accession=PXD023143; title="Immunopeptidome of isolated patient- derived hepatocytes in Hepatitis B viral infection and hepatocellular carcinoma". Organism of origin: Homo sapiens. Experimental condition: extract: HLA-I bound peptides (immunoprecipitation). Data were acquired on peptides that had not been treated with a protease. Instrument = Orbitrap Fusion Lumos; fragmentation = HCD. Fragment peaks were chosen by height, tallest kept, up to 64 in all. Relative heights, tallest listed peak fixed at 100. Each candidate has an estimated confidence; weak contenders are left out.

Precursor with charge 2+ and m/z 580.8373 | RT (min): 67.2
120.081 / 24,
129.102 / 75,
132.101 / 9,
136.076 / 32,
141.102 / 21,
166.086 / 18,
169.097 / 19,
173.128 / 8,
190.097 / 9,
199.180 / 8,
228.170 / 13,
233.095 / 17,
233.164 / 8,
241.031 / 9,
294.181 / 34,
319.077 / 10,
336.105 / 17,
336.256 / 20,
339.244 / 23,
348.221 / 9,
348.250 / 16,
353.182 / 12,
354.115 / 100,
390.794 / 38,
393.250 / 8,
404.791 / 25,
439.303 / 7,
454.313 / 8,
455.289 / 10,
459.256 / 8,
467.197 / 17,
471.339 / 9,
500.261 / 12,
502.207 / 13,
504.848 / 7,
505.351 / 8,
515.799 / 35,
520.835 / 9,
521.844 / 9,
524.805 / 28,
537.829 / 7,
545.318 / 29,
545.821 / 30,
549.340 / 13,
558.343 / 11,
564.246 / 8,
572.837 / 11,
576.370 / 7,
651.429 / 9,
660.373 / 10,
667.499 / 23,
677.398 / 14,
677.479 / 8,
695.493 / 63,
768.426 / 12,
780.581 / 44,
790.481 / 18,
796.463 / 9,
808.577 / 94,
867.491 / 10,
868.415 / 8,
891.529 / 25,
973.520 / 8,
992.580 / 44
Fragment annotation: 166.086 = y1 +F, 294.181 = y2 +K, 393.250 = y3 +V, 549.340 = y5 +GV, 677.398 = y6 +Q, 790.481 = y7 +L, 891.529 = y8 +T, 992.580 = y9 +T, 545.318 = y10(2+) +P, 169.097 = b2 +AP, 768.426 = b8, 867.491 = b9 +V, 660.373 = y6-17, 353.182 = b4-18, 141.102 = a2, 120.081 = immonium F, 545.821 = y10(2+) M+1
Possible identities:
  APTTLQGVVKF (confident, 99%)
Mods: none; Calculated mass: 1159.6601 Da; Precursor error: -0.1 ppm; Matched intensity: 27%; Bond coverage: 9 of 10; Source protein: Antigen peptide transporter 2 (TAP2, Q03519); Protein positions: 460-470; Neutral mass: 1159.660 Da